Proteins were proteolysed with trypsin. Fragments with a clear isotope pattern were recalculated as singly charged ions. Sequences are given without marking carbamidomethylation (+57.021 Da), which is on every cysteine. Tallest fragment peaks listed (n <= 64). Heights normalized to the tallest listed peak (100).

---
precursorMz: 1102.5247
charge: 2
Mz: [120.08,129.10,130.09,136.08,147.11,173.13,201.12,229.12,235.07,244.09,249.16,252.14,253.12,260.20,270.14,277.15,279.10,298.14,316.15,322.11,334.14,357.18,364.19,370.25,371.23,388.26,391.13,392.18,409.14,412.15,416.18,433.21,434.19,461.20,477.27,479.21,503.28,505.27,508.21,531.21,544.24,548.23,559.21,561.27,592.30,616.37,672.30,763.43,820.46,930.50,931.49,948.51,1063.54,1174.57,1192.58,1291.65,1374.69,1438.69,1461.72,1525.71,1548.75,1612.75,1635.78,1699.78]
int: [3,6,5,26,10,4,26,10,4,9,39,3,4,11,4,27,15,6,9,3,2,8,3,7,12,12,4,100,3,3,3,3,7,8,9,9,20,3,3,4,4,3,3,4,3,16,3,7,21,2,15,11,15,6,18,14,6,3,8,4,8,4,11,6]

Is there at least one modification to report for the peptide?
Yes, specifically oxidation on M8.

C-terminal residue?
K (lysine).

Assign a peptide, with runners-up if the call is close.
LYDISSSM[Oxidation]VEDQGFLDQLK (99%)

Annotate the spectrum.
120.08 imm. F
129.10 y1-H2O
130.09 y1-NH3
136.08 imm. Y
147.11 y1
173.13 internal IS-CO
201.12 internal IS
229.12 internal DI
235.07 internal SM[Oxidation]
244.09 internal DQ
249.16 a2
260.20 y2
277.15 b2
279.10 internal YD
298.14 internal DIS-H2O
316.15 internal DIS
322.11 internal SSM[Oxidation]
334.14 internal SM[Oxidation]V
357.18 internal LDQ
364.19 a3
370.25 y3-H2O
371.23 y3-NH3
388.26 y3
392.18 b3
409.14 internal SSSM[Oxidation]
433.21 internal GFLD
477.27 a4
479.21 internal YDIS
503.28 y4
505.27 b4
592.30 b5
616.37 y5
763.43 y6
820.46 y7
930.50 y8-H2O
931.49 y8-NH3
948.51 y8
1063.54 y9
1174.57 y10-H2O
1192.58 y10
1291.65 y11
1374.69 y12-CH4SO
1438.69 y12
1461.72 y13-CH4SO
1525.71 y13
1548.75 y14-CH4SO
1612.75 y14
1635.78 y15-CH4SO
1699.78 y15